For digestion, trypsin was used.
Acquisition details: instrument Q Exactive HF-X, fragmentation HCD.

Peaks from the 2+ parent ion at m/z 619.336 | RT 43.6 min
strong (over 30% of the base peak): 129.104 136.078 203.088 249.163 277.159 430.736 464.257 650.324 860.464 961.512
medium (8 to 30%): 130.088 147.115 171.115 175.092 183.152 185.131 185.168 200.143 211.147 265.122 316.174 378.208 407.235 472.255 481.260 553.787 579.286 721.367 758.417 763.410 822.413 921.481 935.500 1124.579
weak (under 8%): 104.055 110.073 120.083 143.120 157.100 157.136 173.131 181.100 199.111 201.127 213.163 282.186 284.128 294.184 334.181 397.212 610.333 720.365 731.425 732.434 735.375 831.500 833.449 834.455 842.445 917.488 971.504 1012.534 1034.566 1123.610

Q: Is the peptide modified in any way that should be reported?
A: The answer is no.

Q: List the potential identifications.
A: IYTPIADGPYK
Confidence: firm, 99%

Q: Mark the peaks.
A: a2 = 249.163, y8 = 860.464, Y immonium = 136.078, b2 = 277.159, y4 = 464.257, y9 = 961.512, y6 = 650.324, y8++ = 430.736, y1-H2O = 129.104, y7 = 763.410, y9-H2O++ = 472.255, y1 = 147.115, b3 = 378.208, PI-CO internal = 183.152, YT internal = 265.122, y5 = 579.286, y10-H2O++ = 553.787, y1-NH3 = 130.088, y9++ = 481.260, y10 = 1124.579, TP-CO internal = 171.115, y3 = 407.235, PI internal = 211.147, IA internal = 185.131, y8-H2O = 842.445, parent-H2O++ = 610.333, IA-CO internal = 157.136, TP-H2O internal = 181.100, PIAD internal = 397.212, PIA internal = 282.186, TP internal = 199.111

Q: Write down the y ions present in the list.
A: y1, y3, y4, y5, y6, y7, y8, y9 and y10.